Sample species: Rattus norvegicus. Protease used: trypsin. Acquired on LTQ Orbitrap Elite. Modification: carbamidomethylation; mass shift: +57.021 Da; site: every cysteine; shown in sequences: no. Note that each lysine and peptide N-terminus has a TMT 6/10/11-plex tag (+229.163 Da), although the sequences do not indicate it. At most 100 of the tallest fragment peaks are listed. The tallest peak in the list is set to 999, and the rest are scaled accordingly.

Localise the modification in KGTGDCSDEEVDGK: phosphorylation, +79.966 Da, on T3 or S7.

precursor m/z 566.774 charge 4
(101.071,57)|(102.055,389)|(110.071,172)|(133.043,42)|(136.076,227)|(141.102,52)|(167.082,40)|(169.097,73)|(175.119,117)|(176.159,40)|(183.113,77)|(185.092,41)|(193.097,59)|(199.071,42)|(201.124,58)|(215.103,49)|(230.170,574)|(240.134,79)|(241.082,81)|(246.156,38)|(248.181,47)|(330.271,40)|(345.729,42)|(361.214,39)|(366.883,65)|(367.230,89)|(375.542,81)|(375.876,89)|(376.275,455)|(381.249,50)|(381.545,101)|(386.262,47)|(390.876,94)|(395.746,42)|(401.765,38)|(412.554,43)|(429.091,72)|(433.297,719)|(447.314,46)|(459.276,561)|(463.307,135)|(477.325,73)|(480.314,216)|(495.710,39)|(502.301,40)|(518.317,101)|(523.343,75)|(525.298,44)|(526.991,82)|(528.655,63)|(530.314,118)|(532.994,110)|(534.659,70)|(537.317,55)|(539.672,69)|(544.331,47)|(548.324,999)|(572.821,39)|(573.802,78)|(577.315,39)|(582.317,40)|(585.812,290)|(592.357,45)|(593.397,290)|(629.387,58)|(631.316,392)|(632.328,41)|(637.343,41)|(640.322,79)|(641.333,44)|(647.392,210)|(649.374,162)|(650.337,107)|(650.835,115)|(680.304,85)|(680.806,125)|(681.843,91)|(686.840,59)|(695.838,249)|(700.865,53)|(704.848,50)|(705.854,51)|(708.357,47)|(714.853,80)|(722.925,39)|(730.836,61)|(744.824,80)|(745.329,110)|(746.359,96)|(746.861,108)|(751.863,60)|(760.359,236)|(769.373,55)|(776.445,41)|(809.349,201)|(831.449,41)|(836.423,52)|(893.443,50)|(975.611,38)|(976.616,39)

Site = S7; peptide = KGTGDCS[Phospho]DEEVDGK. The ions b4++ at 401.765 and b5++ at 459.276 fit S7 and not T3.

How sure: very high
Fragment assignments: E immonium = 102.055, C(cam) immonium = 133.043, intact tag = 230.170, y1+ = 376.275, b4++ = 401.765, y2+ = 433.297, b5++ = 459.276, y3-H2O+ = 530.314, y3+ = 548.324, b7-H3PO4++ = 573.802, y4-H2O+ = 629.387, b8-H3PO4++ = 631.316, y4+ = 647.392, b8++ = 680.304, b8++ 13C = 680.806, b9-H3PO4++ = 695.838, b9++ = 744.824, b9++ 13C = 745.329, b10-H3PO4++ = 760.359, b10++ = 809.349